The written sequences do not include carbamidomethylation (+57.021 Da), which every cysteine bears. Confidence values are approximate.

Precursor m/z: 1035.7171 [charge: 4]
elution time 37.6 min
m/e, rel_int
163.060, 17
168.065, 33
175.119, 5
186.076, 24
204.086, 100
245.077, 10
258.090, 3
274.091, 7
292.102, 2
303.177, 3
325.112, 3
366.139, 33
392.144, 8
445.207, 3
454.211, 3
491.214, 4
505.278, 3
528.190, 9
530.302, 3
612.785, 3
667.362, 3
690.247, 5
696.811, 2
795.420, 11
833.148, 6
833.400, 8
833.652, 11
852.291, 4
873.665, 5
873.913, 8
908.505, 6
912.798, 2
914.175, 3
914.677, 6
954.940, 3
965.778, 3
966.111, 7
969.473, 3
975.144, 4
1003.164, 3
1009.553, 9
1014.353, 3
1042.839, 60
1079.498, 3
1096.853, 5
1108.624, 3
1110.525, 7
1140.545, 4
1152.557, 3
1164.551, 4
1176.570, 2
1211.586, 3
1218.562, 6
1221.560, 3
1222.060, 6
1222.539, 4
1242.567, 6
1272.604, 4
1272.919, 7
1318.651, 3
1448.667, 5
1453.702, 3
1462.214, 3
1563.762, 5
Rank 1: EDFVLTAAHCWGSNINVTLGAHNIQR plus an N-glycan near 1216 Da; its composition is open (0.90)
Neutral mass: 4138.839 Da
Annotation: y1 = 175.119, y2 = 303.177, y4 = 530.302, y5 = 667.362, y7 = 795.420, y8 = 908.505, y9 = 1009.553, y9^2+ = 505.278, y10 = 1108.624, b2 = 245.077, b3 = 392.144, b4 = 491.214, HexNAc-2H2O = 168.065, HexNAc-H2O = 186.076, HexNAc = 204.086, HexHexNAc = 366.139, Hex2HexNAc = 528.190, Y2^4+ = 833.148, Y3^4+ = 873.665, Y4^4+ = 914.175, Y0^3+ = 975.144, Y1^3+ = 1042.839, Y2^3+ = 1110.525, Y3^3+ = 1164.551, Y4^3+ = 1218.562, Y0^2+ = 1462.214, Y1^2+ = 1563.762, Y2^4+ isotope = 833.400, Y2^4+ 2nd isotope = 833.652, Y3^4+ isotope = 873.913

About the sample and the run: enzyme=trypsin. Fragmented by HCD.